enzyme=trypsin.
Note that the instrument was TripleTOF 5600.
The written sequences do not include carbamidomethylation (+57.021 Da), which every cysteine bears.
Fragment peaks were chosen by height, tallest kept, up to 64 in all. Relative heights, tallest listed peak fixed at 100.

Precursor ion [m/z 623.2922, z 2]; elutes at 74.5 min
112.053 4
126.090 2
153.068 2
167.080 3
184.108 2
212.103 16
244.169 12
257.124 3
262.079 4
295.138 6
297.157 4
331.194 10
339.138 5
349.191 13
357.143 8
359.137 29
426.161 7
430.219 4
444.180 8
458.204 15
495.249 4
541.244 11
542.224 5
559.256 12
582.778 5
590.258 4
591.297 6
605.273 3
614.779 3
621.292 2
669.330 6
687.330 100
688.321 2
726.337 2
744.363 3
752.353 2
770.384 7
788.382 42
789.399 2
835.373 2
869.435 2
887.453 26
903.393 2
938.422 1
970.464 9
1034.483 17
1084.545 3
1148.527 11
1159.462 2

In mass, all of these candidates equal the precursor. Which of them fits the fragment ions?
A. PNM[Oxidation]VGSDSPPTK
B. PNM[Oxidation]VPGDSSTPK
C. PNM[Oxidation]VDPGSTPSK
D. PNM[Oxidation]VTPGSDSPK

D; PNM[Oxidation]VTPGSDSPK. In terms of matched b and y ions, the counts are 7 for A, 8 for B, 8 for C and 11 for D.

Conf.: 0.99
Annotation: 184.108 [a2]; 212.103 [b2]; 244.169 [y2]; 295.138 [b3-CH4SO]; 331.194 [y3]; 357.143 [int. PGSD]; 359.137 [b3]; 458.204 [b4]; 541.244 [b5-H2O]; 542.224 [b5-NH3]; 559.256 [b5]; 591.297 [parent-CH4SO(2+)]; 614.779 [parent-NH3(2+)]; 669.330 [y7-H2O]; 687.330 [y7]; 788.382 [y8]; 869.435 [y9-H2O]; 887.453 [y9]; 938.422 [b10-CH4SO]; 1034.483 [y10]; 1148.527 [y11]